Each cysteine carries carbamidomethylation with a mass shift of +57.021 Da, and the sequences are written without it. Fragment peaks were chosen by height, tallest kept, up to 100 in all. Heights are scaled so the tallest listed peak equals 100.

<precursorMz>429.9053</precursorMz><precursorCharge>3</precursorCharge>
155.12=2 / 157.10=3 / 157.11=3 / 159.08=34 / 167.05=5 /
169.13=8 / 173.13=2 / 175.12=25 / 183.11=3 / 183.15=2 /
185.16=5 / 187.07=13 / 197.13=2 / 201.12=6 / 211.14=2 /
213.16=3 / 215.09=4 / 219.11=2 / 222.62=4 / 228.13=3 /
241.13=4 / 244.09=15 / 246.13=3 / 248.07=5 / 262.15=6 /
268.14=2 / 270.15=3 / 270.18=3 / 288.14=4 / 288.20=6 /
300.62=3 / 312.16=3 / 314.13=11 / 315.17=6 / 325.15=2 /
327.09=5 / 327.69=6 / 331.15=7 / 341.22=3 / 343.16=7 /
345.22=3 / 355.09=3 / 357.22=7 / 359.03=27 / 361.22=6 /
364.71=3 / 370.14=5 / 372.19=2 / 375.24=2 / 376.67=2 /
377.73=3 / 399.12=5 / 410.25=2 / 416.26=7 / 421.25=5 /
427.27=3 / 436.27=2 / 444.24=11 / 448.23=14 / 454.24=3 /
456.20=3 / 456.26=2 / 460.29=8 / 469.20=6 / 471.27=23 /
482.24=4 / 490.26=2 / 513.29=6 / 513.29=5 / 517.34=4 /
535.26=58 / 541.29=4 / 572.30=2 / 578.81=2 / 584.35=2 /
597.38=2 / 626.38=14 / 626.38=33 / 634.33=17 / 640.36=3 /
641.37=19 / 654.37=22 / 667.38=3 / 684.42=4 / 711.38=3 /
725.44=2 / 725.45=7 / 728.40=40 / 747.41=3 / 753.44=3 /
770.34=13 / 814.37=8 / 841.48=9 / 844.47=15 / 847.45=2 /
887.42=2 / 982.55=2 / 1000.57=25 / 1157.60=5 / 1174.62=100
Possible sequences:
1) [Carbamyl]-LMRPLVSCLR [80%]
Marked peaks: 535.26 y4; 626.38 a5; 1000.57 y8; 175.12 y1; 654.37 b5; 634.33 y5; 844.47 y7; 448.23 y3; 444.24 b3; 725.45 a6; 288.20 y2; 327.69 b5^2+; 513.29 a4; 222.62 b3^2+; 541.29 b4; 288.14 b2; 747.41 y6; 753.44 b6; 157.10 b1; 157.11 y1-H2O; 268.14 y4^2+; 982.55 y8-H2O

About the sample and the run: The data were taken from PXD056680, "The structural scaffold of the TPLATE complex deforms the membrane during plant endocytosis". The biological source of the sample is Arabidopsis thaliana. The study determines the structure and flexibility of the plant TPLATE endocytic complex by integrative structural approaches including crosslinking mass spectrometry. Protease used: trypsin. Peptide fragmentation: HCD.